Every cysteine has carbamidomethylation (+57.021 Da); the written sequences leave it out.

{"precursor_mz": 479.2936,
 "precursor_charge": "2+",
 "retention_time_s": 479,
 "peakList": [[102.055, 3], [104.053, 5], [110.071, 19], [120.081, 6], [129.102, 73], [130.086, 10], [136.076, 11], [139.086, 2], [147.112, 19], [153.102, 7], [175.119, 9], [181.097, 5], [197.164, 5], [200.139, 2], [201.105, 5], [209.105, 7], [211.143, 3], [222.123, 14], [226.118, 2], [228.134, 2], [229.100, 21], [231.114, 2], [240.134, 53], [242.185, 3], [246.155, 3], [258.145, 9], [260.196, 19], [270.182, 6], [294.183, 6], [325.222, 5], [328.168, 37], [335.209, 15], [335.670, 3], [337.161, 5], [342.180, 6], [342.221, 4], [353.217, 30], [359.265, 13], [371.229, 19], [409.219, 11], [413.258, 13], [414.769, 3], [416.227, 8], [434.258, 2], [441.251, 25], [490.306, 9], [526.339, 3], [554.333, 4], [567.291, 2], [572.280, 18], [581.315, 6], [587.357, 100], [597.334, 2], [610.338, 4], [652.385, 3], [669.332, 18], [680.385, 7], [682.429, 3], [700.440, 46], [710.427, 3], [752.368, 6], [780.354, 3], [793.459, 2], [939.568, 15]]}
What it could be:
#1 EKLPMVLK (confidence 99%)
Elemental formula: C44H80N10O11S; Theoretical neutral mass: 956.5729 Da; Mass error: -0.2 ppm; Matched intensity: 67%; Bond coverage: 7 of 7; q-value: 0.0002; Neutral mass: 956.573 Da; Stretches of unproven order: none
Ion assignments:
102.06,a1
104.05,immonium M
129.10,y1-H2O
130.09,y1-NH3
147.11,y1
201.11,internal PM-CO
211.14,internal LP
229.10,internal PM
231.11,internal MV
240.13,b2-H2O
242.19,y2-H2O
258.15,b2
260.20,y2
294.18,y5(2+)
328.17,internal PMV
353.22,b3-H2O
359.27,y3
371.23,b3
414.77,y7(2+)
441.25,internal LPMV
490.31,y4
581.32,b5-H2O
587.36,y5
680.39,b6-H2O
700.44,y6
793.46,b7-H2O

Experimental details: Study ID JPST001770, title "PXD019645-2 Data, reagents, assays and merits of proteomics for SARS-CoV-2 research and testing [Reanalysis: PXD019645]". Digested with trypsin. Instrument = Orbitrap Fusion Lumos.